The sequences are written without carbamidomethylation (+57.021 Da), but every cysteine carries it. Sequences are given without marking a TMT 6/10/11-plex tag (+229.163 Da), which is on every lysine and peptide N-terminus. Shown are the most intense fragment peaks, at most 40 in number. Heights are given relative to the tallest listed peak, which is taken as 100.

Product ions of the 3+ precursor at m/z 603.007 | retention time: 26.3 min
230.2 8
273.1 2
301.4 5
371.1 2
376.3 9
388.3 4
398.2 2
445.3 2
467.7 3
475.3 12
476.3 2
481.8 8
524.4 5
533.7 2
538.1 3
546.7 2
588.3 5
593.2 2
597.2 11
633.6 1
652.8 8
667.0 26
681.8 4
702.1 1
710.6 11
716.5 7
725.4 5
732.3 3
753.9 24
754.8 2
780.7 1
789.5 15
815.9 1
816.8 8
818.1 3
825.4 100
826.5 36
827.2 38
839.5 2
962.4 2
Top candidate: ASGPGAAAQIQEVK + a sodium ion in place of a proton (+21.982 Da) (site open)
Estimated probability: 0.90
Other possibilities: none in contention
Source protein: Band 3 anion transport protein (Slc4a1, P04919)
Taxon: Mus musculus
Neutral mass: 1805.999 Da
Assignments:
ion	m/z
y1	376.3
b2	388.3
b3	445.3
y2	475.3
y2 isotope	476.3
precursor-H2O 3+	597.2
b12 2+	667.0
y11 2+	681.8
y12 2+	710.6
b13 2+	716.5
y13 2+	753.9

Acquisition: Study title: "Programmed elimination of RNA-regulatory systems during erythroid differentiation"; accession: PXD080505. Species listed for the study: Homo sapiens and Mus musculus. Sample details: material: sorted blood reticulocytes; method: TMT multiplexed, SPS-MS3 with FAIMS; fraction: BPRP fraction 01. Proteins were proteolysed with trypsin. Which fragmentation method? CID. Fragment tolerance: 0.5 m/z.